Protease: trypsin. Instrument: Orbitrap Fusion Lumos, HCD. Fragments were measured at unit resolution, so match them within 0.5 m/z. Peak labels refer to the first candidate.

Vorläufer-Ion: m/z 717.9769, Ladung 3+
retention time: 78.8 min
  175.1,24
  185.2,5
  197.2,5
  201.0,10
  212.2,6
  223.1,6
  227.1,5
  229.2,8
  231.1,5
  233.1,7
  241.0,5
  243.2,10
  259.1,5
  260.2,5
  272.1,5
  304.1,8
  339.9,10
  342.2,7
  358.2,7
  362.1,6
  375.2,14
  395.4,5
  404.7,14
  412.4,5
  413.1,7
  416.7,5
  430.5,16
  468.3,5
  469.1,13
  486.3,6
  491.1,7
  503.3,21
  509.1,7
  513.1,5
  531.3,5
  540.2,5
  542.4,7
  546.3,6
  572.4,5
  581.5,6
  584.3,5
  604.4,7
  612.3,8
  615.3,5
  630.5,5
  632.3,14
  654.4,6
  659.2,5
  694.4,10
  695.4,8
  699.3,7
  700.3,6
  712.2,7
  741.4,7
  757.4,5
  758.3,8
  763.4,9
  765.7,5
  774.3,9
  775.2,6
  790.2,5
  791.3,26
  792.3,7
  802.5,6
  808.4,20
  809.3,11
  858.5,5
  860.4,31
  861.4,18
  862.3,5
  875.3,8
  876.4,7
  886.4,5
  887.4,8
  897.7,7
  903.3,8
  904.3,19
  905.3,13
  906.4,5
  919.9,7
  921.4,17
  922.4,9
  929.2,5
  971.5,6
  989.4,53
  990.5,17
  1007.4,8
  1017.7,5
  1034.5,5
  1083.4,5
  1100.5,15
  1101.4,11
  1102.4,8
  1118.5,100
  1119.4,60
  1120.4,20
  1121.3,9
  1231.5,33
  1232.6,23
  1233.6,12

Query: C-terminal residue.
R, arginine.

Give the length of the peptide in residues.
The peptide is 17 residues long.

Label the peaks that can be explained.
| m/z | ion |
|---|---|
| 175.1 | y1 |
| 304.1 | y2 |
| 375.2 | y3 |
| 503.3 | y4 |
| 632.3 | y5 |
| 860.4 | y6 |
| 989.4 | y7 |
| 1118.5 | y8 |
| 1231.5 | y9 |
| 887.4 | y14 2+ |
| 694.4 | b6 |
| 808.4 | b7 |
| 404.7 | b7 2+ |
| 921.4 | b8 |
| 1034.5 | b9 |
| 358.2 | y3-NH3 |
| 615.3 | y5-NH3 |
| 1100.5 | y8-H2O |
| 233.1 | b2-H2O |
| 362.1 | b3-H2O |
| 791.3 | b7-NH3 |
| 223.1 | a2 |
| 792.3 | b7-NH3 13C |
| 809.3 | b7 13C |
| 861.4 | y6 13C |
| 922.4 | b8 13C |
| 990.5 | y7 13C |
| 1101.4 | y8-H2O 13C |
| 1119.4 | y8 13C |
| 1232.6 | y9 13C |

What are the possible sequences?
YSEEANNLIEEC[Nethylmaleimide]EQAER
Reliability: very strong, 99%

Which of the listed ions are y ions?
y1, y2, y3, y4, y5, y6, y7, y8, y9 and y14.

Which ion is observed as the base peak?
The annotation at m/z 1118.5 is y8, which stands for the last 8 residues (EECEQAER), charge 1+.

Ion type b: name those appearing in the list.
b6, b7, b8 and b9.

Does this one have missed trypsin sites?
Missed cleavages: none.